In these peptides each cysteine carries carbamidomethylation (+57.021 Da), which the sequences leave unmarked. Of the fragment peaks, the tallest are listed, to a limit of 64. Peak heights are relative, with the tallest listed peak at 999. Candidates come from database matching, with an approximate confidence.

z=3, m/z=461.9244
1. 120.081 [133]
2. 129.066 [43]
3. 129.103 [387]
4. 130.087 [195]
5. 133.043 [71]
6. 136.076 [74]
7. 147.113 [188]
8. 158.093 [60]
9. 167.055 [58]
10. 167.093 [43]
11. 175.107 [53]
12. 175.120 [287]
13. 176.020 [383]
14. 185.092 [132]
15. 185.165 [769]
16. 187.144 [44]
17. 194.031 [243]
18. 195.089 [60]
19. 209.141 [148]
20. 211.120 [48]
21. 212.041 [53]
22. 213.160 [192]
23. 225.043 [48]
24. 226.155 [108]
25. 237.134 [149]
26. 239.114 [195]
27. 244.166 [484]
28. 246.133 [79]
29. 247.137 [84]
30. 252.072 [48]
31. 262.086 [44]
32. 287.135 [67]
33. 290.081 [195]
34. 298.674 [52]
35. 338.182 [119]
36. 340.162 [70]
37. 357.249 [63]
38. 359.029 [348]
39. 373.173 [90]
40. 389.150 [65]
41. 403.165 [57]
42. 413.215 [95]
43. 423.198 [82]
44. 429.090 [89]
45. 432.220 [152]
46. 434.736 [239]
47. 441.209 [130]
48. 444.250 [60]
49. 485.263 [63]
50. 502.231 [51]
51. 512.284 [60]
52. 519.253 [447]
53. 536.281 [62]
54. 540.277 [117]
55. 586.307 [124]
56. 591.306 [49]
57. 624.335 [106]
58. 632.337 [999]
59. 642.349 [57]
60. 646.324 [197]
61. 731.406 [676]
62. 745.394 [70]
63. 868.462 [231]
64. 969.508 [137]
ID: VLTTTHVLSGAER
Probability correct: 99%
Chemical formula: C59H102N18O20 | Share of listed intensity explained: 52% | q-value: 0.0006 | Measured neutral mass: 1382.751 Da | Order not fixed by the main ion series: V1-L2, G10-E12
Fragment matches: internal GA = 129.066; y1-NH3+ = 158.093; y1+ = 175.120; a2+ = 185.165; internal HV-CO = 209.141; internal TH-CO = 211.120; b2+ = 213.160; internal HV = 237.134; internal TH = 239.114; y2-NH3+ = 287.135; internal THV = 338.182; internal TTH = 340.162; y4+ = 432.220; y8++ = 434.736; internal TTTH = 441.209; y9++ = 485.263; y5-NH3+ = 502.231; y5+ = 519.253; y11++ = 586.307; y6+ = 632.337; y7+ = 731.406; y8+ = 868.462; y9+ = 969.508
Apparently also in the isolation window: VKDTPTVCEIPK (3+), giving y1+ = 147.113; y2+ = 244.166; y3+ = 357.249; b6+ = 642.349; y5+ = 646.324; y6+ = 745.394

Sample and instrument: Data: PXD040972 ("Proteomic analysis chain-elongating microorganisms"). The sample: organism: Clostridium kluyveri-dominated enrichment culture; material: cell pellet; medium: mineral medium. The enzyme used for digestion was trypsin. Fragmentation: HCD; instrument: Q Exactive.